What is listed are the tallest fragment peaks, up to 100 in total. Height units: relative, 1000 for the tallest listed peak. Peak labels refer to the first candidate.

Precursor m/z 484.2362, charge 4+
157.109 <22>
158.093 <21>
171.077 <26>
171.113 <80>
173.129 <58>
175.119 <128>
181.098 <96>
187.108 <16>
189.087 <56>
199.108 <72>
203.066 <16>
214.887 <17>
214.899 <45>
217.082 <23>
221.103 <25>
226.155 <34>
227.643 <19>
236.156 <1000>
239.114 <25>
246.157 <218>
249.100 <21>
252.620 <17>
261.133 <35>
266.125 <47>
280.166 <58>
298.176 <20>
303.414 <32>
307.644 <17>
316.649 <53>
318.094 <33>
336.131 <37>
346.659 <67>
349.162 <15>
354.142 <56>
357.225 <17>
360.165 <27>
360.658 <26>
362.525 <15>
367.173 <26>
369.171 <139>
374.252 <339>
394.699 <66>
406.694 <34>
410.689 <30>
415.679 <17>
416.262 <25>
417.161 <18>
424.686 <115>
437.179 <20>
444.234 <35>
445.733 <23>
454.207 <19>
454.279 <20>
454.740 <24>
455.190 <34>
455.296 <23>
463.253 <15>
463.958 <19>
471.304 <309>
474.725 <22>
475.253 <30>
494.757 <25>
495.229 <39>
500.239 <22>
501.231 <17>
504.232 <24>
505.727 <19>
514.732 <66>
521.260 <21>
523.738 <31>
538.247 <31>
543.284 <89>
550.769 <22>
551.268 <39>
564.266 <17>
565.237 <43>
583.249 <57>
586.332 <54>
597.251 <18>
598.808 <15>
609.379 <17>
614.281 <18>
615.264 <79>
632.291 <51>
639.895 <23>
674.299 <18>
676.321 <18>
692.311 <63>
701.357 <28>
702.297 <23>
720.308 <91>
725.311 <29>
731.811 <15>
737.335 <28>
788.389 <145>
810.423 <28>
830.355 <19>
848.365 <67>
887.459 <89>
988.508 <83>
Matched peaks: [(175.12, "y(1)"), (246.16, "y(2)"), (374.25, "y(3)"), (471.30, "y(4)"), (236.16, "y(4)²⁺"), (586.33, "y(5)"), (701.36, "y(6)"), (788.39, "y(7)"), (394.70, "y(7)²⁺"), (887.46, "y(8)"), (444.23, "y(8)²⁺"), (988.51, "y(9)"), (494.76, "y(9)²⁺"), (543.28, "y(10)²⁺"), (362.53, "y(10)³⁺"), (217.08, "b(2)"), (354.14, "b(3)"), (455.19, "b(4)"), (583.25, "b(5)"), (720.31, "b(6)"), (360.66, "b(6)²⁺"), (848.37, "b(7)"), (424.69, "b(7)²⁺"), (523.74, "b(9)²⁺"), (674.30, "b(12)²⁺"), (731.81, "b(13)²⁺"), (157.11, "y(1)-H2O"), (158.09, "y(1)-NH3"), (357.23, "y(3)-NH3"), (454.28, "y(4)-NH3"), (227.64, "y(4)-NH3²⁺"), (336.13, "b(3)-H2O"), (437.18, "b(4)-H2O"), (565.24, "b(5)-H2O"), (702.30, "b(6)-H2O"), (830.36, "b(7)-H2O"), (415.68, "b(7)-H2O²⁺"), (514.73, "b(9)-H2O²⁺"), (564.27, "b(10)-H2O²⁺"), (189.09, "a(2)"), (692.31, "a(6)"), (171.11, "internal PT-CO"), (181.10, "internal PT-H2O"), (187.11, "internal VS"), (199.11, "internal PT"), (203.07, "internal SD"), (221.10, "internal HT-H2O"), (226.16, "internal PK"), (239.11, "internal HT"), (266.13, "internal QH"), (280.17, "internal PTV-H2O"), (298.18, "internal PTV"), (318.09, "internal SDD"), (349.16, "internal HTQ-H2O"), (367.17, "internal HTQ"), (417.16, "internal VSDD"), (495.23, "internal TQHQ"), (500.24, "internal PTVSD"), (504.23, "internal HTQH"), (615.26, "internal PTVSDD")]
Peptide matches: {"SEHTQHQPTVSDDPKAR via the M+1 peak": "near certain, 99%"}
Modified residues: none
Formula: C79H125N27O30
Calculated mass: 1931.9086 Da
Cleavages seen: 15 of 16
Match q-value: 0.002
From protein: DUF3386 family protein (NITINOP_3026, A0A0S4KXS5)
Measured neutral mass: 1932.916 Da (M+1 peak)

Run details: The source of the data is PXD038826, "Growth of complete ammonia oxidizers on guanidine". Sample from Candidatus Nitrospira inopinata. The digest was prepared with trypsin. The measurements used Q Exactive HF as the mass spectrometer and HCD for fragmentation.